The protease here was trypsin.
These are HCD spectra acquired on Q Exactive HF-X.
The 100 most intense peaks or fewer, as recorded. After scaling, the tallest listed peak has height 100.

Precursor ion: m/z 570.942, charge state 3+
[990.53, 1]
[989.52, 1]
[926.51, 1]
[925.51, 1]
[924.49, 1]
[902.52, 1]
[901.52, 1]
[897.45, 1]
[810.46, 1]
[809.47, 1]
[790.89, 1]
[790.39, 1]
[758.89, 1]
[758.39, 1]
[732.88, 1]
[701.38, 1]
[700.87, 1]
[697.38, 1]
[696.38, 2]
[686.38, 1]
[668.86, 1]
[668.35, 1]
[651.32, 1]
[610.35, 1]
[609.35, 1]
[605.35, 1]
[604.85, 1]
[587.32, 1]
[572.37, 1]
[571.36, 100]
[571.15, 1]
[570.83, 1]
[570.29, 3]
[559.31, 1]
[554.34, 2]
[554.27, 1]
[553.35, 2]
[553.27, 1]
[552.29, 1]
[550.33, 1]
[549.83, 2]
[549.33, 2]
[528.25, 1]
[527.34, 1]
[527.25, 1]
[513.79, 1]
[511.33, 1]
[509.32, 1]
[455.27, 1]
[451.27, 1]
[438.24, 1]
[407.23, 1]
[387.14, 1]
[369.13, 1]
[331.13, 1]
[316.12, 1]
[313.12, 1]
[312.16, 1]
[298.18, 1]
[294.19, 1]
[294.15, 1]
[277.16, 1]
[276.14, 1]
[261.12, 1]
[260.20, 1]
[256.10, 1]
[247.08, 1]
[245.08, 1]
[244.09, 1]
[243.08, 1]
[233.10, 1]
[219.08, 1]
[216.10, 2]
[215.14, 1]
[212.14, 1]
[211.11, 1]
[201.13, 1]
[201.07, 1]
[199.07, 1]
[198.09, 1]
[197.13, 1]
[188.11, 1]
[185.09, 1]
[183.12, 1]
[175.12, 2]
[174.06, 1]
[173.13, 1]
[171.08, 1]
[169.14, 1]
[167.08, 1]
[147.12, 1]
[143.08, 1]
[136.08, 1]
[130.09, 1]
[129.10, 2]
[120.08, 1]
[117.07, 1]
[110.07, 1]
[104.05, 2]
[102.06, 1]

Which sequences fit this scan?
MDEAM[Oxidation]KPLQSLM[Oxidation]ER (firm, 99%)

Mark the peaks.
- immonium E, 102.06
- immonium M, 104.05
- y_1, 175.12
- a_2, 219.08
- b_2, 247.08
- y_9^2, 559.31
- y_5-CH4SO, 587.32
- y_5, 651.32
- y_11^2, 668.35
- y_11^2 isotope, 668.86
- y_12-CH4SO^2, 700.87
- y_12-CH4SO^2 isotope, 701.38
- y_12^2, 732.88
- y_13-CH4SO^2, 758.39
- y_13-CH4SO^2 isotope, 758.89
- y_13^2, 790.39
- y_13^2 isotope, 790.89
- y_8, 989.52
- y_8 isotope, 990.53
Probable co-eluting peptide: NTDISGTIYR [z=2] - b_2 216.10, b_3 331.13, y_5 609.35, y_6 696.38, y_7 809.47, y_8 924.49